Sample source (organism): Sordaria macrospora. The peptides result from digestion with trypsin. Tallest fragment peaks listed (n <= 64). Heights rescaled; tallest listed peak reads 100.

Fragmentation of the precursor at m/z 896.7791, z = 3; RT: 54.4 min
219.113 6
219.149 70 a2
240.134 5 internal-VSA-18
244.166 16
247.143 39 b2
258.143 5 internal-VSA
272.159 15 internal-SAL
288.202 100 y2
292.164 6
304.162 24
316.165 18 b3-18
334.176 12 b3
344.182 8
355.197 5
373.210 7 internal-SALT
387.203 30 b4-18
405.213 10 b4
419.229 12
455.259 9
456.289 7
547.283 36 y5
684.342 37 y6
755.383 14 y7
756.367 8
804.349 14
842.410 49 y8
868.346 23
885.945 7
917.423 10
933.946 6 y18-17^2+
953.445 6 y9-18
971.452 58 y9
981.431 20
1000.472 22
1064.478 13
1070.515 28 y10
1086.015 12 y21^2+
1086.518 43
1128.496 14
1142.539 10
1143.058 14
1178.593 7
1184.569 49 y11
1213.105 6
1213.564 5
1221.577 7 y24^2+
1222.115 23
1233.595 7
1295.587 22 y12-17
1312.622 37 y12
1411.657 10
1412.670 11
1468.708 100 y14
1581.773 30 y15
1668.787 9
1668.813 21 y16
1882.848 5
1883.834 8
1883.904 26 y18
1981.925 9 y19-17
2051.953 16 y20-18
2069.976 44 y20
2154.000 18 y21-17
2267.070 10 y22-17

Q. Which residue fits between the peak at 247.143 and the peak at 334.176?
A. A difference of 87.033 is observed; it matches serine (S), residue mass 87.032.

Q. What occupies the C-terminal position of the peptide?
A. Residue: arginine (R).

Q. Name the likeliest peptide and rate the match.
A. FVSALTADNTSLGVQNVESAHGSDIR (prob. 99%)

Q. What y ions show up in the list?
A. y2, y5, y6, y7, y8, y9, y10, y11, y12, y14, y15, y16, y18, y20, y21 and y24.

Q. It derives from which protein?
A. DUF410 domain protein (SMACR_07550, A0A8S8ZUD2), residues 211 to 236.